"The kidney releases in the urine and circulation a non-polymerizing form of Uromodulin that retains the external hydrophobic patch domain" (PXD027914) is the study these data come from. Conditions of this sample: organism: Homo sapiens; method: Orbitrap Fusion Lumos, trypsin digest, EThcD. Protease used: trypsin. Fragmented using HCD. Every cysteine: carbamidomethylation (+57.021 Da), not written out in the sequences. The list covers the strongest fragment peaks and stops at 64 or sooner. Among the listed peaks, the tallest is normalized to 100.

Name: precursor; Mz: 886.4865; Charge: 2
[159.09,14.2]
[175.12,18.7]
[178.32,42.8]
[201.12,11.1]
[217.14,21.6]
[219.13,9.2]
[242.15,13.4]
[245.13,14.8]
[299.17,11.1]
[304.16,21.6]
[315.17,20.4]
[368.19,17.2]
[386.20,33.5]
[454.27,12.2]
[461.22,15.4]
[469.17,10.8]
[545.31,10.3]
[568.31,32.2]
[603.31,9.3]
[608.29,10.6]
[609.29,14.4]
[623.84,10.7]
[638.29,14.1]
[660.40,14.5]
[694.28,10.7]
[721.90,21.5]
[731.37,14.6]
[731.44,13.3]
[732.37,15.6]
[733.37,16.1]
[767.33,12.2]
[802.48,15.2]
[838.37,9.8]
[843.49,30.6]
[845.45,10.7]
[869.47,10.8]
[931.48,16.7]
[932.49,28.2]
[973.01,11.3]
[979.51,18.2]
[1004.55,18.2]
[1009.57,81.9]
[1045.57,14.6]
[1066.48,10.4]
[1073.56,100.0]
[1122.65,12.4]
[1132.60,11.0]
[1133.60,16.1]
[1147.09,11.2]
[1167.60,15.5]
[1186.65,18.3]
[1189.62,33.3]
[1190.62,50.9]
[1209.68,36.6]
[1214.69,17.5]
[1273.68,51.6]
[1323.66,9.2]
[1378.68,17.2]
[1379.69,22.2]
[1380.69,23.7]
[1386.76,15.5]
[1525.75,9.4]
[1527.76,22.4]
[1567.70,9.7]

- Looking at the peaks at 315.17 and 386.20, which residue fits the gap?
  gap=71.03; residue=alanine (A); residue mass=71.04

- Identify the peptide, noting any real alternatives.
  #1 SLNALSLPM[+15.9949]ILALDER | 0.99

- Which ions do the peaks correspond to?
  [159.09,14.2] [?]
[175.12,18.7] [y1+]
[178.32,42.8] [?]
[201.12,11.1] [b2+]
[217.14,21.6] [?]
[219.13,9.2] [?]
[242.15,13.4] [?]
[245.13,14.8] [?]
[299.17,11.1] [int. LNA]
[304.16,21.6] [y2+]
[315.17,20.4] [b3+]
[368.19,17.2] [b4-H2O+]
[386.20,33.5] [b4+]
[454.27,12.2] [?]
[461.22,15.4] [?]
[469.17,10.8] [?]
[545.31,10.3] [?]
[568.31,32.2] [b6-H2O+]
[603.31,9.3] [y5+]
[608.29,10.6] [?]
[609.29,14.4] [?]
[623.84,10.7] [?]
[638.29,14.1] [?]
[660.40,14.5] [?]
[694.28,10.7] [?]
[721.90,21.5] [?]
[731.37,14.6] [?]
[731.44,13.3] [?]
[732.37,15.6] [?]
[733.37,16.1] [?]
[767.33,12.2] [?]
[802.48,15.2] [?]
[838.37,9.8] [?]
[843.49,30.6] [?]
[845.45,10.7] [?]
[869.47,10.8] [?]
[931.48,16.7] [?]
[932.49,28.2] [?]
[973.01,11.3] [?]
[979.51,18.2] [?]
[1004.55,18.2] [?]
[1009.57,81.9] [y9-CH4SO+]
[1045.57,14.6] [?]
[1066.48,10.4] [?]
[1073.56,100.0] [y9+]
[1122.65,12.4] [y10-CH4SO+]
[1132.60,11.0] [?]
[1133.60,16.1] [?]
[1147.09,11.2] [?]
[1167.60,15.5] [?]
[1186.65,18.3] [y10+]
[1189.62,33.3] [?]
[1190.62,50.9] [?]
[1209.68,36.6] [y11-CH4SO+]
[1214.69,17.5] [?]
[1273.68,51.6] [y11+]
[1323.66,9.2] [?]
[1378.68,17.2] [?]
[1379.69,22.2] [?]
[1380.69,23.7] [?]
[1386.76,15.5] [y12+]
[1525.75,9.4] [?]
[1527.76,22.4] [?]
[1567.70,9.7] [?]

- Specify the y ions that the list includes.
  y1, y2, y5, y9, y10, y11 and y12.